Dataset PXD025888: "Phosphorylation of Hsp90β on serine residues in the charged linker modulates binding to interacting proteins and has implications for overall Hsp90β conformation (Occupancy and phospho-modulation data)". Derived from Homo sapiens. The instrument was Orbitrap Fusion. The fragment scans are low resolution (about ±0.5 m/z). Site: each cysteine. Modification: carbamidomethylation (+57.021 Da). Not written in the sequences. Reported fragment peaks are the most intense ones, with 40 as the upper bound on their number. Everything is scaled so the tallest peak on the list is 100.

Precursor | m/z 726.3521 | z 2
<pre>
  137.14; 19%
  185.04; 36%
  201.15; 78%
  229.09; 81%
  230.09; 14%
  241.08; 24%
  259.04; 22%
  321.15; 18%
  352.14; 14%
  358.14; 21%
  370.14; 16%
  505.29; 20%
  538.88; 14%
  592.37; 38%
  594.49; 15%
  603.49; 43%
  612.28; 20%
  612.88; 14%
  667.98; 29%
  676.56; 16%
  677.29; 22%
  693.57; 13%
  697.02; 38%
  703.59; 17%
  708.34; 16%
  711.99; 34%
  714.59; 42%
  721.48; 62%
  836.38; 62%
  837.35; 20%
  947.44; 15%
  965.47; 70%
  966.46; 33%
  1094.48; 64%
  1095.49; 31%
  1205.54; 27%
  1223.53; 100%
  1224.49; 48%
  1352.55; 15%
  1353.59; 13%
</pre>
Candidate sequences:
* VEEEEDESALK(+8)R(+10) [confident]
Modified residues: a heavy SILAC label on K11 and a heavy SILAC label on R12
Chemical formula: C46[13C]12H96N10[15N]6O26
Calculated mass: 1450.6906 Da
Error: -0.7 ppm
Explained intensity: 73%
Measured neutral mass: 1450.690 Da
Residues the ladder does not order: A9-L10
Ions assigned: 185.04 (y1) | 321.15 (y2) | 505.29 (y4) | 592.37 (y5) | 721.48 (y6) | 836.38 (y7) | 965.47 (y8) | 1094.48 (y9) | 1223.53 (y10) | 612.28 (y10^2) | 1352.55 (y11) | 677.29 (y11^2) | 229.09 (b2) | 358.14 (b3) | 352.14 (y6-H2O^2) | 538.88 (y9-H2O^2) | 1205.54 (y10-H2O) | 667.98 (y11-H2O^2) | 201.15 (a2) | 947.44 (y8-H2O or b8) | 837.35 (y7+i) | 966.46 (y8+i) | 1095.49 (y9+i) | 1224.49 (y10+i) | 1353.59 (y11+i)